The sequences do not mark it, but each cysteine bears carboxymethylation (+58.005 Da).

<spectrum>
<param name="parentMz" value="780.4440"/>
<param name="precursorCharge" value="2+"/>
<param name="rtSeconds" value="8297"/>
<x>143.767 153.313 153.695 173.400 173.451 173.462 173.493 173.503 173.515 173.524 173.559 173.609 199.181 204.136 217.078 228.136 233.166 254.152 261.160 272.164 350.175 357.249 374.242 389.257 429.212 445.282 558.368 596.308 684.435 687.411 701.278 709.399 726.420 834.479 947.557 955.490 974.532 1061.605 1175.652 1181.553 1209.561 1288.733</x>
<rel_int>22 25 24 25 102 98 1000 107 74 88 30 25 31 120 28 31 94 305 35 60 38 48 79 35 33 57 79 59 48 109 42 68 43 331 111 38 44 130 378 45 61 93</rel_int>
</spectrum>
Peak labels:
- 204.136: y2
- 374.242: y4
- 445.282: y5
- 558.368: y6
- 687.411: y7
- 834.479: y8
- 947.557: y9
- 1061.605: y10
- 1175.652: y11
- 1288.733: y12
- 272.164: b3
- 726.420: b7
- 254.152: b3-H2O
- 596.308: b6-NH3
- 709.399: b7-NH3
- 228.136: int IN
- 233.166: int IF-CO
- 261.160: int IF
Putative peptide: ASLINNIFELAGIGK [99%]
Calculated mass: 1558.8719 Da
Explained intensity: 51%
Bonds covered: 10 of 14
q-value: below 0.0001
Measured neutral mass: 1558.873 Da

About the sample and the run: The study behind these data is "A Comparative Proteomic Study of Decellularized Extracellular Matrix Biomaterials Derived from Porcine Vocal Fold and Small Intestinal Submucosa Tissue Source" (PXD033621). Organism(s): Sus scrofa. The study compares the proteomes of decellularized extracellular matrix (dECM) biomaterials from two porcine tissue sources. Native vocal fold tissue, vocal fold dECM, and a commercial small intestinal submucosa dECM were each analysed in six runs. Sample conditions: material: vocal fold; treatment: decellularized. The proteins were cleaved with trypsin. Recorded on Orbitrap Fusion.